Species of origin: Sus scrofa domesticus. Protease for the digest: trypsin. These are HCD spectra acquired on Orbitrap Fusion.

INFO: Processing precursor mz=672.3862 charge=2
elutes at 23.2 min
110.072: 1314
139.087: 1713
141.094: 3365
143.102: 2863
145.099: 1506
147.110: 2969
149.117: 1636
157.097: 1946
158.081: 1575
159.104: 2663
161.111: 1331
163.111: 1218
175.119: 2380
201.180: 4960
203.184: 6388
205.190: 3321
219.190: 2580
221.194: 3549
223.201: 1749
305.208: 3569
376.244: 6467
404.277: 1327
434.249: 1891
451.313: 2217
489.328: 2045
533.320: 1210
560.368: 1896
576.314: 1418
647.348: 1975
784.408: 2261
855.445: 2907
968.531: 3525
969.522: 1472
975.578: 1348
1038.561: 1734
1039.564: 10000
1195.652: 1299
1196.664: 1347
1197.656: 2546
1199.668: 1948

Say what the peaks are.
110.072 immonium H, 175.119 y1, 560.368 b3, 576.314 y5, 647.348 y6, 784.408 y7, 855.445 y8, 968.531 y9

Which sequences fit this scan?
[iTRAQ8plex]-ALAHAVQSSR
ID confidence: 99%

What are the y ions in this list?
y1, y5, y6, y7, y8 and y9.